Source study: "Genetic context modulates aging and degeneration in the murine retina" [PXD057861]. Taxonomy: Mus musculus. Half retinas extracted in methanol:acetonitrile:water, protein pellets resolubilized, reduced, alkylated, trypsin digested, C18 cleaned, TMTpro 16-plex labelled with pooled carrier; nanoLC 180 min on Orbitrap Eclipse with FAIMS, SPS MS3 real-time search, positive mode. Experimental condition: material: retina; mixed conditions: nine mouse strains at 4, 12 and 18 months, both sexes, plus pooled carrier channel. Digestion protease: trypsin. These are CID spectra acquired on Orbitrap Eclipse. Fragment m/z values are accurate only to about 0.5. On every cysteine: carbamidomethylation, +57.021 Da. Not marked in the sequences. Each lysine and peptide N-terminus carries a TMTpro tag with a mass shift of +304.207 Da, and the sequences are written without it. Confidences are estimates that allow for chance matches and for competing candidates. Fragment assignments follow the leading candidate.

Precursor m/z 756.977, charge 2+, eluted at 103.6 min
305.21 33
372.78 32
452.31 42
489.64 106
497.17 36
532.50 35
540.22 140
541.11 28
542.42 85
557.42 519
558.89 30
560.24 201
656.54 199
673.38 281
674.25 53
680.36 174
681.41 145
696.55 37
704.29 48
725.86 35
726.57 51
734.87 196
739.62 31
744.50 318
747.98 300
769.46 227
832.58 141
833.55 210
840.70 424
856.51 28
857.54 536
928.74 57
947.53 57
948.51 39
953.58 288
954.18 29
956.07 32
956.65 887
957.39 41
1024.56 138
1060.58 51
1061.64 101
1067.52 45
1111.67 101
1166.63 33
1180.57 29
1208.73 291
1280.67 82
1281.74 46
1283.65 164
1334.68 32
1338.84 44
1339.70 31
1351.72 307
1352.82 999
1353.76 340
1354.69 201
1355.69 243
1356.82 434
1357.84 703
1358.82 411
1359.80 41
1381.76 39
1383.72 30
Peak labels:
  532.50 a3
  540.22 y5-NH3
  541.11 y5-NH3 isotope
  542.42 b3-H2O
  557.42 y5
  560.24 b3
  656.54 y6
  673.38 b4
  674.25 b4 isotope
  726.57 b5-H2O
  744.50 b5
  747.98 prec-H2O++
  769.46 y7
  840.70 y8
  857.54 b6
  953.58 y9
  956.65 b7
  1024.56 y10
  1111.67 y11
  1166.63 b9
  1338.84 b11
  1339.70 b11 isotope
Interpretation: PSALALVPLTAR 99%
Matched intensity: 44%
Cleavages seen: 9 of 11
Protein: Coiled-coil domain-containing protein 177 (Ccdc177, Q3UHB8)
Location: 289-300
Observed mass: 1511.939 Da
Residues whose order the peaks leave open: P8-L9, T10-A11